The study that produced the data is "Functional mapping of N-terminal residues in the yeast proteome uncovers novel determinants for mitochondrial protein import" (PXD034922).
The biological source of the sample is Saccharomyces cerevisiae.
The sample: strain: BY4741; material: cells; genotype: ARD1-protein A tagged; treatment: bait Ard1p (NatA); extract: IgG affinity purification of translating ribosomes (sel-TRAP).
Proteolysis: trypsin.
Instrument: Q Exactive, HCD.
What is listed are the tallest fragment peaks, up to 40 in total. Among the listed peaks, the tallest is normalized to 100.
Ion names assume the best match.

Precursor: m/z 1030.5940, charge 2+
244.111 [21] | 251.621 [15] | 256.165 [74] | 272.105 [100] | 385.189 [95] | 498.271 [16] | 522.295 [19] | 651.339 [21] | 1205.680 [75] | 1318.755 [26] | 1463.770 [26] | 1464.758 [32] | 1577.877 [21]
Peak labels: y4 522.295, y11 1205.680, y12 +L 1318.755, y15 +AST 1577.877, b3 +GVV 256.165
Candidate peptides: {"GVVVQASTLGSLEALLDFLK": "good, 90%"}
Elemental formula: C94H158N22O29
Precursor mass error: +8.2 ppm
Explained intensity: 40%
Bonds covered: 5 of 19
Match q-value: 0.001
Protein: Eukaryotic translation initiation factor 5B (FUN12, P39730)
Residues: 754-773
Measured neutral mass: 2059.173 Da